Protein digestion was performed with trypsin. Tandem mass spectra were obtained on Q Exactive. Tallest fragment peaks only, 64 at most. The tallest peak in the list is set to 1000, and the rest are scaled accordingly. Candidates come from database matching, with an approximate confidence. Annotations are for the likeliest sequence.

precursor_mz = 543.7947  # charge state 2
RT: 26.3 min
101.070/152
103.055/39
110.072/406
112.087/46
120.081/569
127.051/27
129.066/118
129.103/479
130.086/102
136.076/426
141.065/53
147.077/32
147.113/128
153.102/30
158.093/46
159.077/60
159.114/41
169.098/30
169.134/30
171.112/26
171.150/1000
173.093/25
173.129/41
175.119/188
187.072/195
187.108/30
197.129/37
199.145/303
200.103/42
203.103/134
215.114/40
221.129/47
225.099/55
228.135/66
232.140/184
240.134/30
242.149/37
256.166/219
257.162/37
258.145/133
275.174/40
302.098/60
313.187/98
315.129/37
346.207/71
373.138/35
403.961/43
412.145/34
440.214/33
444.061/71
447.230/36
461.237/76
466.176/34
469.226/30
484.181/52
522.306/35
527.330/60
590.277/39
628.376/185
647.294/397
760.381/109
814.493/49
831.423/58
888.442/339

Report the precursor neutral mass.
In daltons, 1085.575, from (m/z − 1.00728) × 2.

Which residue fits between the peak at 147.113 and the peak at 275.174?
Taking the difference yields 128.061, in agreement with glutamine (Q), residue mass 128.059.

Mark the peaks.
147.113 y1 +K
275.174 y2 +Q
346.207 y3 +A
461.237 y4 +D
590.277 y5 +E
647.294 y6 +G
760.381 y7 +L
831.423 y8 +A
888.442 y9 +G
199.145 b2 +VV
256.166 b3 +G
129.103 y1-H2O
130.086 y1-NH3
257.162 y2-H2O
258.145 y2-NH3
171.150 a2
228.135 internal-VGA
242.149 internal-GAL
302.098 internal-GED
315.129 internal-DAQ
373.138 internal-GEDA
101.070 immonium Q

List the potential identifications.
VVGALGEDAQK
Confidence in the match: 99%
Also possible: n/a

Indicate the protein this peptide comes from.
Nucleotide sugar dehydrogenase (HMPREF9195_00266, A0AA87NT00, Treponema medium), residues 185 to 195; number of other genes with the same peptide: 1.